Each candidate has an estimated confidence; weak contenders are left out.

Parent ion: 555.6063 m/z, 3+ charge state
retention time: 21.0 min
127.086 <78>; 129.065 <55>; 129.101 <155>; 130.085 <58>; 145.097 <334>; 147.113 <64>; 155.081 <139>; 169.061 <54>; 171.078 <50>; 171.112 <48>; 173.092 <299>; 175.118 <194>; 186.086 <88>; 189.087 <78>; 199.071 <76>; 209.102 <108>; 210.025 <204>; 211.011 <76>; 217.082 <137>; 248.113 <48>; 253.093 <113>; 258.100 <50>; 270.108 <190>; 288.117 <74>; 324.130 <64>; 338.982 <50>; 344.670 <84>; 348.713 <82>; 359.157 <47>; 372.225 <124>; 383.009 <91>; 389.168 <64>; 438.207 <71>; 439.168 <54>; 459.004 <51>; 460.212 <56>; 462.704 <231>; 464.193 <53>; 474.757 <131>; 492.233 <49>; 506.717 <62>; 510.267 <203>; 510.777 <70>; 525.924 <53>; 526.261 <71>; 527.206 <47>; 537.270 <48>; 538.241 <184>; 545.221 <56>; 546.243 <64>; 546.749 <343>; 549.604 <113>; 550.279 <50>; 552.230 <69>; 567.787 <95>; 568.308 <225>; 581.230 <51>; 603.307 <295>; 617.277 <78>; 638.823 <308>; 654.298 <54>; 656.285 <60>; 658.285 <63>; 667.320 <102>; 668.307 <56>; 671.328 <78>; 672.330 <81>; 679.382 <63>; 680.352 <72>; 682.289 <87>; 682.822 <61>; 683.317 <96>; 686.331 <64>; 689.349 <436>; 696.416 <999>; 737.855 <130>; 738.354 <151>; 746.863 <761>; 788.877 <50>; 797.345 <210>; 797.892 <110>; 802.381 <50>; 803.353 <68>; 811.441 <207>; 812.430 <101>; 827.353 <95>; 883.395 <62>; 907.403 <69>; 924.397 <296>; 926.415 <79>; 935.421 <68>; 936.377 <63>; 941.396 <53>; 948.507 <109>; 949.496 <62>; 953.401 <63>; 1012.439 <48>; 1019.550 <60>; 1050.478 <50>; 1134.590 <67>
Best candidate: ATDTAADAHDPARPGAK
Reliability: 0.99
Alternatives: none
Mods: none; Monoisotopic mass: 1663.7914 Da; From protein: Alpha-2-macroglobulin (A2M, Q7SIH1); Position in protein: 947-963; Measured neutral mass: 1663.797 Da
What each peak is:
- y7, 696.42
- y15^2, 746.86
- y14^2, 689.35
- a2, 145.10
- y13^2, 638.82
- b2, 173.09
- y12^2, 603.31
- y8, 811.44
- y10^2, 510.27
- b3-H2O, 270.11
- y1-H2O, 129.10
- y15-NH3^2, 738.35
- b2-H2O, 155.08
- internal TD, 217.08
- y9^2, 474.76
- y15-H2O^2, 737.86
- y4, 372.23
- internal HD, 253.09
- precursor-H2O^3, 549.60
- y9, 948.51
- internal AH, 209.10
- y11^2, 567.79
- y7^2, 348.71
- internal TD-CO, 189.09
- internal TD-H2O, 199.07
- b3, 288.12
- y14-H2O^2, 680.35
- y1, 147.11
- internal DAH, 324.13
- b4, 389.17
- y7-NH3, 679.38
- y10, 1019.55
- y1-NH3, 130.09
- b5, 460.21
- internal GA, 129.07
- y16-NH3^2, 788.88
- internal DTAA, 359.16

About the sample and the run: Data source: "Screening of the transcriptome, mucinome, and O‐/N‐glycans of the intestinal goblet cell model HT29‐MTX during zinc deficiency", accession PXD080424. The sample was prepared from Homo sapiens. Proteolysis: trypsin. Fragmentation: HCD; instrument: Orbitrap Eclipse.